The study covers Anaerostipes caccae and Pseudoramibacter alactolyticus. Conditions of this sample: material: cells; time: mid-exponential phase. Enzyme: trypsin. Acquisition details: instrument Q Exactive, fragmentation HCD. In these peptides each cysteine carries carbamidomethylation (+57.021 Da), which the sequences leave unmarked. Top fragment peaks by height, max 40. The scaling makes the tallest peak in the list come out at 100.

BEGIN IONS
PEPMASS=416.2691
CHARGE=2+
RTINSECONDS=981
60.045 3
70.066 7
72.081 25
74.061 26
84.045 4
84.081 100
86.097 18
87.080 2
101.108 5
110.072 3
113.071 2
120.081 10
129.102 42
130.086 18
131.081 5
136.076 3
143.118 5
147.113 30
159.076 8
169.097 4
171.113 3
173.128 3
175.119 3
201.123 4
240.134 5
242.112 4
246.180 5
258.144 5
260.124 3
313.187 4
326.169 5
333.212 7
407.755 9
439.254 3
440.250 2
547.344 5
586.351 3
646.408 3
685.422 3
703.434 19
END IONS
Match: KGVTLSVK
How sure: almost certain
Modifications: none | Molecular formula: C37H70N10O11 | Error: +1.3 ppm | Share of listed intensity explained: 80% | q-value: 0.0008 | Protein's organism: Pseudoramibacter alactolyticus | Neutral mass: 830.524 Da | Order taken from the database: T4-L5
What each peak is:
y1 +K	147.113
y2 +V	246.180
y3 +S	333.212
y5 +TL	547.344
y6 +V	646.408
y7 +G	703.434
b6	586.351
b7 +V	685.422
y1-H2O	129.102
y1-NH3	130.086
b2-NH3	169.097
a1	101.108
precursor-NH3^2+	407.755
GVT-H2O internal	240.134
GVT internal	258.144
imm S	60.045
imm V	72.081
imm T	74.061
imm K-NH3	84.081
imm L/I	86.097